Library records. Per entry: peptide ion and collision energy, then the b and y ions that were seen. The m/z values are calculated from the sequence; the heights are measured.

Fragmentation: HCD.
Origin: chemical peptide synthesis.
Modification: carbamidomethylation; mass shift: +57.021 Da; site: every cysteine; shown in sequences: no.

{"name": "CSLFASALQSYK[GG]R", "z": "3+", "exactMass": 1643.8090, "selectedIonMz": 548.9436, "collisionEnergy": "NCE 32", "mass": [175.119, 248.070, 334.180, 361.154, 417.257, 454.751, 490.270, 508.222, 579.260, 580.320, 666.292, 667.352, 737.329, 795.411, 908.495, 979.532, 1066.564, 1137.601], "i": [12, 10, 3, 15, 12, 3, 3, 8, 5, 21, 6, 100, 11, 85, 16, 5, 8, 3], "ion": ["y1", "b2", "y4++", "b3", "y2", "y6++", "y7++", "b4", "b5", "y3", "b6", "y4", "b7", "y5", "y6", "y7", "y8", "y9"]}

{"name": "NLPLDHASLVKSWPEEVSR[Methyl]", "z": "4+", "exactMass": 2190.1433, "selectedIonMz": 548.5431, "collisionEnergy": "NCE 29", "mass": [189.135, 228.134, 276.167, 365.690, 375.235, 458.730, 504.278, 520.284, 546.958, 566.293, 585.300, 594.840, 615.828, 622.995, 633.320, 655.346, 672.370, 715.886, 730.373, 751.404, 819.934, 877.447, 916.452, 933.989, 1003.484, 1131.579], "i": [2, 16, 3, 19, 4, 3, 8, 2, 3, 6, 6, 2, 1, 8, 6, 100, 3, 8, 48, 5, 6, 8, 5, 2, 10, 1], "ion": ["y1", "b2", "y2", "y6++", "y3", "y7++", "y4", "b14+++", "y14+++", "y9++", "y15+++", "b11++", "y10++", "y16+++", "y5", "y17+++", "y11++", "y12++", "y6", "y13++", "y14++", "y15++", "y7", "y16++", "y8", "y9"]}

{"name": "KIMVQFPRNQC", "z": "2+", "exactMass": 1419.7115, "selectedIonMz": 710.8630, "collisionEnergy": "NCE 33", "mass": [179.048, 242.186, 373.227, 421.150, 472.295, 577.251, 600.354, 621.842, 674.304, 747.422, 821.372, 949.431, 1048.499, 1114.619, 1179.540, 1292.624], "i": [11, 16, 16, 3, 11, 5, 4, 3, 72, 5, 51, 66, 50, 3, 100, 28], "ion": ["y1", "b2", "b3", "y3", "b4", "y4", "b5", "b10++", "y5", "b6", "y6", "y7", "y8", "b9", "y9", "y10"]}

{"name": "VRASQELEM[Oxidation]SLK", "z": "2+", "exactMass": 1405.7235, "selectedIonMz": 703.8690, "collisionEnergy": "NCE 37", "mass": [147.113, 256.177, 260.197, 327.214, 336.177, 347.229, 392.719, 414.246, 457.241, 494.264, 530.758, 542.305, 574.274, 623.307, 654.335, 671.347, 736.391, 784.431, 865.434, 913.474, 1060.509, 1147.541, 1151.561, 1260.625], "i": [71, 12, 35, 3, 11, 38, 12, 6, 15, 10, 3, 18, 2, 3, 8, 95, 2, 59, 2, 100, 8, 15, 5, 5], "ion": ["y1", "b2", "y2", "b3", "b6++", "y3", "b7++", "b4", "b8++", "y4", "b9++", "b5", "b10++", "y5", "y11++", "b6", "y6", "b7", "y7", "b8", "b9", "b10", "y10", "b11"]}

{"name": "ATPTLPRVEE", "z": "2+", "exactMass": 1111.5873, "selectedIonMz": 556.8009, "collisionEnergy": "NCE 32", "mass": [173.092, 315.166, 371.708, 470.759, 532.273, 629.325, 742.409, 843.457, 940.510], "i": [7, 5, 5, 26, 3, 100, 28, 24, 30], "ion": ["b2", "y5++", "y6++", "y8++", "y4", "y5", "y6", "y7", "y8"]}

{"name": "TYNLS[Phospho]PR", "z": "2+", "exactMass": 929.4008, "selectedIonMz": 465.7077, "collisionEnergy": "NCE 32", "mass": [175.119, 265.118, 272.172, 379.161, 439.170, 666.297], "i": [44, 20, 100, 5, 11, 35], "ion": ["y1", "b2", "y2", "b3", "y3", "y5"]}

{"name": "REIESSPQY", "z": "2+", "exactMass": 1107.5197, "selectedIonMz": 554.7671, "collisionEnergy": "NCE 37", "mass": [182.081, 264.642, 286.151, 310.140, 399.235, 407.193, 528.278, 615.310, 702.342, 799.394, 927.453], "i": [19, 2, 3, 3, 8, 12, 21, 16, 100, 4, 19], "ion": ["y1", "b4++", "b2", "y2", "b3", "y3", "b4", "b5", "b6", "b7", "b8"]}

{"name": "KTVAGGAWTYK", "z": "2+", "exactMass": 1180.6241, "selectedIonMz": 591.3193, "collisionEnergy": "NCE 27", "mass": [147.113, 230.150, 310.176, 329.218, 400.255, 411.224, 457.277, 476.748, 514.298, 585.336, 597.303, 668.340, 725.362, 771.415, 782.383, 853.420, 872.462, 952.489, 1035.526, 1053.536], "i": [11, 18, 15, 9, 11, 11, 4, 2, 1, 4, 7, 3, 10, 6, 51, 72, 14, 86, 25, 100], "ion": ["y1", "b2", "y2", "b3", "b4", "y3", "b5", "y9++", "b6", "b7", "y4", "y5", "y6", "b8", "y7", "y8", "b9", "y9", "b10", "y10"]}

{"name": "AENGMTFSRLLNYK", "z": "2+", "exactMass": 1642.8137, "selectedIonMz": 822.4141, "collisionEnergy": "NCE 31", "mass": [147.113, 201.087, 310.176, 315.130, 372.151, 424.219, 497.724, 503.192, 537.303, 554.266, 571.322, 604.240, 610.808, 636.842, 650.387, 665.353, 667.830, 722.374, 749.361, 786.896, 806.488, 893.520, 994.441, 1040.589, 1107.525, 1141.636, 1220.609, 1272.677, 1329.698, 1334.652, 1443.741, 1497.715], "i": [48, 31, 59, 8, 23, 53, 3, 4, 15, 4, 12, 3, 2, 6, 9, 22, 10, 100, 8, 19, 4, 27, 14, 43, 18, 82, 43, 20, 26, 49, 15, 14], "ion": ["y1", "b2", "y2", "b3", "b4", "y3", "b9++", "b5", "y4", "b10++", "y9++", "b6", "b11++", "y10++", "y5", "y11++", "b12++", "y12++", "b13++", "y13++", "y6", "y7", "b9", "y8", "b10", "y9", "b11", "y10", "y11", "b12", "y12", "b13"]}